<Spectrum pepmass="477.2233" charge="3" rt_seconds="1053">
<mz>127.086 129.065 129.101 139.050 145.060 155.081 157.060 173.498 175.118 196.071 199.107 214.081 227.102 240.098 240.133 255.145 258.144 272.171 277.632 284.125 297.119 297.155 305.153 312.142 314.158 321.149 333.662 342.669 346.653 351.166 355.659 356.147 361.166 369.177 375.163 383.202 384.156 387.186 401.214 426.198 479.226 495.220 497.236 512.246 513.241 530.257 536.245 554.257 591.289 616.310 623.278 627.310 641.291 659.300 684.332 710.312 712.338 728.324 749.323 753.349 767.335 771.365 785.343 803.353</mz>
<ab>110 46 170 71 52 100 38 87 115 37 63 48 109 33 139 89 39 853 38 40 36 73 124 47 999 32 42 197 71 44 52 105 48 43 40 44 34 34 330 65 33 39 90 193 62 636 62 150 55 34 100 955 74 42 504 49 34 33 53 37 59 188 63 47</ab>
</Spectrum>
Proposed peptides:
* EKEGAGSSGPEEPR, 0.99
Chemical formula: C57H92N18O25
Precursor mass error: -0.0 ppm
Explained intensity: 83%
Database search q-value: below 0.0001
Source protein: Bridging integrator 2 (Bin2, D3Z6Q9)
Protein positions: 457-470
Organism: Mus musculus
Observed mass: 1428.648 Da
Order not fixed by the main ion series: E1-K2, G4-S7
Fragment assignments: 314.16 y(5)^2, 627.31 y(5), 272.17 y(2), 530.26 y(4), 684.33 y(6), 401.21 y(3), 342.67 y(6)^2, 512.25 y(4)-18, 771.37 y(7), 554.26 b(6)-18, 240.13 b(2)-18, 305.15 y(5)-18^2, 175.12 y(1), 127.09 int. GP-28, 227.10 int. PE, 356.15 int. PEE, 155.08 int. GP, 497.24 b(5)-18, 255.15 y(2)-17, 641.29 b(7)-18, 426.20 b(4)-18, 199.11 int. PE-28, 785.34 b(9)-18, 513.24 y(11)-18^2, 145.06 int. GS, 803.35 b(9), 129.07 int. GA, 383.20 y(3)-18, 369.18 b(3)-18, 659.30 b(7), 333.66 y(6)-18^2, 284.13 int. GPE, 258.14 b(2), 277.63 b(6)-18^2, 753.35 y(7)-18, 387.19 b(3), 728.32 b(8)-18, 321.15 b(7)-18^2

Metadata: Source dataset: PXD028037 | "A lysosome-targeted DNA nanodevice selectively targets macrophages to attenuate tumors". The sample material stems from Mus musculus. The study asks why tumor-associated macrophages cross-present antigens poorly, linking this to hyperactive lysosomal cysteine protease activity, and tests a lysosome-targeted DNA nanodevice (E64-DNA) that inhibits these proteases in mouse tumor models. Proteomics compared whole-cell lysates of M1 and M2 bone marrow-derived macrophages and sorted M1-like and M2-like tumor-associated macrophages. Proteolysis was carried out with trypsin. Acquired on Orbitrap Fusion Lumos with HCD.